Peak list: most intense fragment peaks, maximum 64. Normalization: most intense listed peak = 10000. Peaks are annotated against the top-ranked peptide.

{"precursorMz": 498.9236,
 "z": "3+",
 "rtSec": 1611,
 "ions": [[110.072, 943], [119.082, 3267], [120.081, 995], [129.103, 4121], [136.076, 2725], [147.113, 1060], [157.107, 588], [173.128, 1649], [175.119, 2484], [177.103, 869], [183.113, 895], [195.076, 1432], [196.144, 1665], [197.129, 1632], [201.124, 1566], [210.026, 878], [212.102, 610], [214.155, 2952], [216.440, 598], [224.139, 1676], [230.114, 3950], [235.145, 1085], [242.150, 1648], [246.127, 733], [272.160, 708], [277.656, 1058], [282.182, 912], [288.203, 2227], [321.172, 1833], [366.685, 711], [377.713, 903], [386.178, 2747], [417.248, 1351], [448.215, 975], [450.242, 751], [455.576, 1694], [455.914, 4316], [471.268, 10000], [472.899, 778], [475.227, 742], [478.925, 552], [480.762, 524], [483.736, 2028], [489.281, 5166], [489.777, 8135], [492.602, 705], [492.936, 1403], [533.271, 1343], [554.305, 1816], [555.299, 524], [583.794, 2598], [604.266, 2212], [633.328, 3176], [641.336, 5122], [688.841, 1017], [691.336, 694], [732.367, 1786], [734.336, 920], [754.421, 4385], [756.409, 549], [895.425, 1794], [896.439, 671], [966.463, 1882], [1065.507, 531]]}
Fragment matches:
m/z 175.119: y1
m/z 475.227: y4
m/z 604.266: y5
m/z 732.367: y6
m/z 366.685: y6^2+
m/z 895.425: y7
m/z 448.215: y7^2+
m/z 966.463: y8
m/z 483.736: y8^2+
m/z 533.271: y9^2+
m/z 583.794: y10^2+
m/z 633.328: y11^2+
m/z 230.114: b2
m/z 157.107: y1-18
m/z 688.841: y12-17^2+
m/z 212.102: b2-18
m/z 272.160: int. TVA
m/z 136.076: immonium Y
Interpretation: TQVTVAYKEENGR [very high, 99%]
Modifications: none
Elemental formula: C63H103N19O23
Precursor mass error: +1.0 ppm
Backbone bonds with an ion: 9 of 12
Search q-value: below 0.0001
Protein: S-adenosylmethionine synthase (SAMS1, D7FN56)
Species: Ectocarpus siliculosus
Neutral mass: 1493.749 Da
Apparently also in the isolation window: QLISHEIR [z=2] - b2 242.150, y2 288.203, y3 417.248, y4 554.305, y5 641.336, y6 754.421

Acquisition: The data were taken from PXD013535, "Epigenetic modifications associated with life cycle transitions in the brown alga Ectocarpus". This sample is of Ectocarpus siliculosus origin. Recorded for this sample: strain: Ec32; material: histones from isolated nuclei; extract: acid-extracted histones, SDS-PAGE gel band, protease digest. Proteolysis: trypsin. Fragmentation by HCD; spectra measured on Q Exactive HF-X.